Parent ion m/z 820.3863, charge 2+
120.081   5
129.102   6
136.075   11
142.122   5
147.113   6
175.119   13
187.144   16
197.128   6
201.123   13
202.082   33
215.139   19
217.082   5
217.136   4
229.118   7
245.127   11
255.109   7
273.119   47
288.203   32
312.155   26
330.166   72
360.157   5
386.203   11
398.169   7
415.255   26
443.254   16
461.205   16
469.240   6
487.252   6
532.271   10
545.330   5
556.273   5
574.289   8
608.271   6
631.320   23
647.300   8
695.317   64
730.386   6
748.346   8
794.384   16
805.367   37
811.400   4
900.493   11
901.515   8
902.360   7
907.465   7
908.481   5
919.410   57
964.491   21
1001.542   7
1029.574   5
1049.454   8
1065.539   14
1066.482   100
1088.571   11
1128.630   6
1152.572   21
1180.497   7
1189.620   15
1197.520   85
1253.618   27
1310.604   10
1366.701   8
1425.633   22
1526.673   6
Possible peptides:
- ITDIMFNGTDEDLR, firm, 99%
Share of listed intensity explained: 59%
Bonds covered: 12 of 13
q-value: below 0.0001
Order not fixed by the main ion series: E11-D12
Marked peaks: {"imm(F)": 120.081, "y1": 175.119, "a2": 187.144, "b2-H2O": 197.128, "int DI-CO": 201.123, "b2": 215.139, "int TD": 217.082, "int DI": 229.118, "y2": 288.203, "b3-H2O": 312.155, "b3": 330.166, "int DIM": 360.157, "y3-NH3": 386.203, "a4": 415.255, "b4": 443.254, "int TDIM": 461.205, "y4": 532.271, "b5": 574.289, "y5": 647.300, "y6": 748.346, "y7": 805.367, "y8": 919.410, "y9-NH3": 1049.454, "y9": 1066.482, "y10-NH3": 1180.497, "y10": 1197.520, "y11": 1310.604, "y12": 1425.633, "y13": 1526.673}
Probably co-isolated: NSALTSTGLVPFM[Oxidation]ER (2+), giving b2 202.082, b3 273.119, b5 487.252, y5 695.317, y6 794.384, y7 907.465, y8 964.491, y9 1065.539, y10 1152.572, y11 1253.618, y12 1366.701

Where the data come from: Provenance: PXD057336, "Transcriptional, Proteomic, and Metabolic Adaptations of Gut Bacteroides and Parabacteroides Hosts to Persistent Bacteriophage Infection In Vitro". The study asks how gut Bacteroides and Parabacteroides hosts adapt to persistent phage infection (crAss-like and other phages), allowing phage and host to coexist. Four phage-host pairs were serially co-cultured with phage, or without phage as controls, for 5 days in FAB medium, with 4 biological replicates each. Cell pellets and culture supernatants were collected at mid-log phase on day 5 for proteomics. Proteins were digested with trypsin. The instrument was Orbitrap Exploris 480, and the fragmentation method was HCD.